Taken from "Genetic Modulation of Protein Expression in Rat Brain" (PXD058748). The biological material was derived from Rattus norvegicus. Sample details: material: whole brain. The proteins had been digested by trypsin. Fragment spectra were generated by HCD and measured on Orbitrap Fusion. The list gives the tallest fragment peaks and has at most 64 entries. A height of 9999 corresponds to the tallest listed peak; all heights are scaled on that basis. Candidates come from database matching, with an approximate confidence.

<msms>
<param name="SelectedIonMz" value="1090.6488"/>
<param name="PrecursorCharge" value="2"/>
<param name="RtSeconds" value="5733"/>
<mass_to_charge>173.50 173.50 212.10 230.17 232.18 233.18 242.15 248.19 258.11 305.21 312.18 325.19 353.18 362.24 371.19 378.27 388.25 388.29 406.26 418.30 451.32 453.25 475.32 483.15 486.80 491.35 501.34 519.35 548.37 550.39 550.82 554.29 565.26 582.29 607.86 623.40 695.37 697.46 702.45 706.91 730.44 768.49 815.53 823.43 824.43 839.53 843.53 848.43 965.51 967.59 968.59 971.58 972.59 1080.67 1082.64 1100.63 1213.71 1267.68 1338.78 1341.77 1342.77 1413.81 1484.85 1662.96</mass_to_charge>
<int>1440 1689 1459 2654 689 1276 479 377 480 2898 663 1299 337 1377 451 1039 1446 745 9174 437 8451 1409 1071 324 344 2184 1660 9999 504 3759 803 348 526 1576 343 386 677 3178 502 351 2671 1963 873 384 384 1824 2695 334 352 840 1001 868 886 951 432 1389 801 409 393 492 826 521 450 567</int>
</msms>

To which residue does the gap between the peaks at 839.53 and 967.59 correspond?
Gap: 128.06 | Match: glutamine (Q) | Residue mass: 128.06

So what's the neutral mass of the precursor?
Evaluating 2 × (m/z − 1.00728) gives 2179.283 Da.

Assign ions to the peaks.
y1 +K(tmtpro) = 451.32, y2 +V = 550.39, y3 +F = 697.46, y4 +A = 768.49, y5 +A = 839.53, y6 +Q = 967.59, y7 +I = 1080.67, b1 +(tmtpro)-T = 406.26, b2 +L = 519.35, b4 +PN = 730.44, b5 +I = 843.53, b6 +Q = 971.58, b7 +E = 1100.63, b8 +I = 1213.71, b9 +Q = 1341.77, b2-H2O = 501.34, a1 = 378.27, a2 = 491.35, a4 = 702.45, a5 = 815.53, int(PN) = 212.10, int(IQ) = 242.15, int(QE) = 258.11, int(LPN) = 325.19, int(IQE-H2O) = 353.18, int(IQE) = 371.19, int(PNIQ) = 453.25, int(PNIQE) = 582.29, int(PNIQEI) = 695.37, intact tag = 305.21, y6 13C = 968.59, b6 13C = 972.59

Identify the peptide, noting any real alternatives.
(tmtpro)-TLPNIQEIQAAFVK(tmtpro) 99%